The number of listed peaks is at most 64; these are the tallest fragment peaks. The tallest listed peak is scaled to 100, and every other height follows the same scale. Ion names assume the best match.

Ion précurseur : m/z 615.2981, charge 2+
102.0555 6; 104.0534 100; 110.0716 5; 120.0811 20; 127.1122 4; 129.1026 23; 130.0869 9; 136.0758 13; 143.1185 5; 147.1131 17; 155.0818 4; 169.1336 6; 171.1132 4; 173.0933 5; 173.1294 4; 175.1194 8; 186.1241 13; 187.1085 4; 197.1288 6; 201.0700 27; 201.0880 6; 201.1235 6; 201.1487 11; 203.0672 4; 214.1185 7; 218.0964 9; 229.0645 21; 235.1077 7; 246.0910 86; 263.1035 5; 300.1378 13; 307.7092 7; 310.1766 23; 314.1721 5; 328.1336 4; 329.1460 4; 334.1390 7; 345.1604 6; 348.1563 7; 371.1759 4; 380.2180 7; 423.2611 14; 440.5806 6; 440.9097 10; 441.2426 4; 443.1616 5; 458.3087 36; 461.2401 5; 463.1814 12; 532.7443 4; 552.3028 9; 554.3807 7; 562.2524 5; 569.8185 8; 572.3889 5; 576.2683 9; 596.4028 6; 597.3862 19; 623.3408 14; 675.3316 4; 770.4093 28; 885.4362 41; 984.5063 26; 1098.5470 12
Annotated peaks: y1 (147.1131), y2 (310.1766), y3 (423.2611), y4 (552.3028), y5 (623.3408), y6 (770.4093), y7 (885.4362), y8 (984.5063), y9 (1098.5470), b2 (246.0910), b3 (345.1604), y1-H2O (129.1026), y1-NH3 (130.0869), b2-NH3 (229.0645), b3-NH3 (328.1336), b4-NH3 (443.1616), a2 (218.0964), int AE-CO (173.0933), int NV-CO (186.1241), int AE (201.0880), int NV (214.1185), int DF-CO (235.1077), int DF (263.1035), int AEL (314.1721), int NVD (329.1460), int DFA (334.1390), int FAE (348.1563), int FAEL (461.2401), int DFAE (463.1814), imm E (102.0555), imm M (104.0534), imm F (120.0811), imm Y (136.0758)
Match: MNVDFAELYK
ID confidence: 99%
Other contenders: none close
Modified residues: none
Calculated monoisotopic mass: 1228.5798 Da
Precursor error: +1.5 ppm
Matched intensity: 69%
Bonds covered: 9 of 9
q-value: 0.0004
Measured neutral mass: 1228.582 Da
Residues the ladder does not order: none

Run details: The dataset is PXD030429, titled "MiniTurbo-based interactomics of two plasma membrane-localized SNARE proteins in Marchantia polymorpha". Organism of origin: Marchantia polymorpha. The digest was prepared with trypsin. Instrument and fragmentation method: Q Exactive, HCD.